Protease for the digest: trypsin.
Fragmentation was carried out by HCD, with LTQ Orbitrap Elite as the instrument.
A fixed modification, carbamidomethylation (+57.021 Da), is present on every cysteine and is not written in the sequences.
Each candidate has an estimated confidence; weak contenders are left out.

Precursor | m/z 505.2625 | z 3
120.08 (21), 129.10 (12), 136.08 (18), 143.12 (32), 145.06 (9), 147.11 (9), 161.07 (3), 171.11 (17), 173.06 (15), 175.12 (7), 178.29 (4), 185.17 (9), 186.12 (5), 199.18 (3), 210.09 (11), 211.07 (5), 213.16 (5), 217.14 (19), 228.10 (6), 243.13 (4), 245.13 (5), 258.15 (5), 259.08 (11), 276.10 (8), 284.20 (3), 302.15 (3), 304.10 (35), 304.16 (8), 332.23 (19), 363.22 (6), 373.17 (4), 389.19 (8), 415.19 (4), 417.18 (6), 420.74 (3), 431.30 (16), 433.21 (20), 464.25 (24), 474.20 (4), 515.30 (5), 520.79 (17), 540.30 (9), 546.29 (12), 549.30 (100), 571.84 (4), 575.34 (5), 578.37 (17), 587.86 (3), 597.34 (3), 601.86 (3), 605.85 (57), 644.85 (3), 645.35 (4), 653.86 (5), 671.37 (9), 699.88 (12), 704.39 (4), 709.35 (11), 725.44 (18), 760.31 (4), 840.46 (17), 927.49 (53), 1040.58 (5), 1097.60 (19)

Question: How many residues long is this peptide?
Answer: 14 residues.

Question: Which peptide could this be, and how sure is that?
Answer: N(+0.98)GMIGLSDFFVGKK (confidence 0.99)

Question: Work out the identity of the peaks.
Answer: 549.30 is y10^2, 605.85 is y11^2, 927.49 is y8, 304.10 is b3, 143.12 is internal IG-CO, 464.25 is y8^2, 120.08 is imm. F, 332.23 is y3, 1097.60 is y10, 217.14 is internal MI-CO, 725.44 is y6, 578.37 is y5, 171.11 is internal IG, 840.46 is y7, 520.79 is y9^2, 431.30 is y4, 173.06 is b2, 699.88 is y13^2, 129.10 is y1-H2O, 671.37 is y12^2, 147.11 is y1, 145.06 is a2, 540.30 is y10-H2O^2, 389.19 is a4, 276.10 is a3, 363.22 is y6^2, 417.18 is b4, 186.12 is internal GK, 245.13 is internal MI, 258.15 is internal GLS, 1040.58 is y9, 474.20 is b5, 373.17 is internal GLSD, 284.20 is internal IGL, 302.15 is internal GMI, 420.74 is y7^2, 597.34 is y11-NH3^2

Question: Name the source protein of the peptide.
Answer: Ropporin-1-like protein (Ropn1l, Q9EQ00), residues 203 to 216.